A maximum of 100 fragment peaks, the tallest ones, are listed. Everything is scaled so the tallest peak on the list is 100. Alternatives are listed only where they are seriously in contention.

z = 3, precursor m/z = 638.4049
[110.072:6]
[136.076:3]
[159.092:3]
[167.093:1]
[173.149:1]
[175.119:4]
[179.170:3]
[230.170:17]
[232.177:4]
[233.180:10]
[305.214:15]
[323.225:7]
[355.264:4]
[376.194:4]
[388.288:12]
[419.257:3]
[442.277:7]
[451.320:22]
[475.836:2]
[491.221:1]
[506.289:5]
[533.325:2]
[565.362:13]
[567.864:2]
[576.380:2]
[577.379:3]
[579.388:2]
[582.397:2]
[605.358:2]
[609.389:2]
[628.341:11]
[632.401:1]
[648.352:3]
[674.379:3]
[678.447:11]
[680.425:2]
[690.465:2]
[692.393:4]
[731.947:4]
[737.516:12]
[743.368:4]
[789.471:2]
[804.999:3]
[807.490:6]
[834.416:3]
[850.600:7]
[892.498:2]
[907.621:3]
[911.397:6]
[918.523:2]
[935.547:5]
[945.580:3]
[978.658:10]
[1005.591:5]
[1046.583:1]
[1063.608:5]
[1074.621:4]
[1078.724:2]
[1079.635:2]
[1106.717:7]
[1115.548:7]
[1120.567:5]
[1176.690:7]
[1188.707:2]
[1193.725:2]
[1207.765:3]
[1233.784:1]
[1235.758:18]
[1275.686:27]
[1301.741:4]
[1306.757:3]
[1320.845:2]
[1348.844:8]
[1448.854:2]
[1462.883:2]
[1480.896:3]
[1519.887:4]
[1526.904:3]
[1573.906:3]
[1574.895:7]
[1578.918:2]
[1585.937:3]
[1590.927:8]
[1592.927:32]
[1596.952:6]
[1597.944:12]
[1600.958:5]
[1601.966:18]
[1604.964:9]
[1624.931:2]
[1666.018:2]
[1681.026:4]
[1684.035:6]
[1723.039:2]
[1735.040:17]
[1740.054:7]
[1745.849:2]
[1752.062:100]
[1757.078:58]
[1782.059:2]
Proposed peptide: [+304.2071]-K[+304.2071]LQQELNK[+304.2071] (confident)
PTMs: a TMTpro tag on the N-terminus, a TMTpro tag on K1 and a TMTpro tag on K8 | Molecular formula: C67[13C]21H152N16[15N]6O23 | Theoretical neutral mass: 1912.1927 Da | Precursor mass error: +0.1 ppm | Intensity explained: 23% | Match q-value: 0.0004 | Protein match: Mitochondrial import receptor subunit TOM34 (TOMM34, A0A9F2KVH4) | Protein positions: 296-303 | Protein's organism: Python bivittatus
Ions assigned: 451.32 y1; 565.36 y2; 678.45 y3; 807.49 y4; 935.55 y5; 1063.61 y6; 1176.69 y7; 737.52 b1; 850.60 b2; 978.66 b3; 1106.72 b4; 1235.76 b5; 1348.84 b6; 1462.88 b7; 731.95 b7++; 918.52 y5-NH3; 1046.58 y6-NH3; 1078.72 a4; 1207.77 a5; 1320.85 a6; 632.40 prec-H2O+++; 305.21 intact tag

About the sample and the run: The sample analysed here came from Python bivittatus. Sample conditions: material: heart ventricle tissue; mixed: pooled feeding timepoints (TMT multiplex). Digestion protease: trypsin. The measurements were made on Q Exactive HF-X. Charge deconvolution was applied to those fragments whose charge was readable.